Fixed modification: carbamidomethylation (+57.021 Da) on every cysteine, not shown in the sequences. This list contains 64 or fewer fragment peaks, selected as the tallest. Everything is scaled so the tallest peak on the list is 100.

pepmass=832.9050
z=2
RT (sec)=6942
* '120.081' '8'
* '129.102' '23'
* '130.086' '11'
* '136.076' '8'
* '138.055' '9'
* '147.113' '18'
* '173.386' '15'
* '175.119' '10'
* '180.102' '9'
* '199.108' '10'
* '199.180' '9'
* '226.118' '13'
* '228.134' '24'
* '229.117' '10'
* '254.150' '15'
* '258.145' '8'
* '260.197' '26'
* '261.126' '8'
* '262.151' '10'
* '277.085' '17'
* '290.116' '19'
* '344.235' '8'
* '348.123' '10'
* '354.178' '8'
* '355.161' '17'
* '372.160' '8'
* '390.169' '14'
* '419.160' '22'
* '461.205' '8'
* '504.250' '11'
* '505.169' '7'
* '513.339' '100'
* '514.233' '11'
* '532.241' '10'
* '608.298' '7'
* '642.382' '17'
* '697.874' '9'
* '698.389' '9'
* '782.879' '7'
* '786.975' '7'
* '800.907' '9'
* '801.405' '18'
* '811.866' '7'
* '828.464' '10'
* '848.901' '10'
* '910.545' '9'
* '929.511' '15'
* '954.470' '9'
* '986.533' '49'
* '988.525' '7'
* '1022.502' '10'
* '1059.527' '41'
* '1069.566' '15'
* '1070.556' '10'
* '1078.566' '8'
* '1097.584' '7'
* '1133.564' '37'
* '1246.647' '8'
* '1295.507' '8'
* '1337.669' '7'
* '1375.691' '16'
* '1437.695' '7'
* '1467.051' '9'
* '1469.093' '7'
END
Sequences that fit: {"AAM(+15.99)ELM(+15.99)GTWEPGVLK": "99%"}
Mods: oxidation on M3 and oxidation on M6 | Chemical formula: C73H117N17O23S2 | Share of listed intensity explained: 59% | Backbone bonds with an ion: 10 of 14 | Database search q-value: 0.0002 | Measured neutral mass: 1663.795 Da | Order taken from the database: A1-M3, P11-V13
Ion assignments:
mz,ion
129.102,y1-H2O
130.086,y1-NH3
147.113,y1
226.118,b3-CH4SO
254.150,internal PGV
260.197,y2
261.126,internal LM(+15.99)
277.085,internal M(+15.99)E
290.116,b3
348.123,internal AM(+15.99)E
355.161,b4-CH4SO
372.160,internal M(+15.99)EL-H2O
390.169,internal M(+15.99)EL
419.160,b4
461.205,internal AM(+15.99)EL
504.250,a5
513.339,y5
514.233,b5-H2O
532.241,b5
642.382,y6
800.907,precursor-CH4SO++
828.464,y7
929.511,y8
986.533,y9
1069.566,y10-CH4SO
1133.564,y10
1246.647,y11
1375.691,y12

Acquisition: Sample details: organism: human gut microbiota; material: fecal microbes (stool). Cleavage enzyme: trypsin. Measured on Orbitrap Fusion (HCD).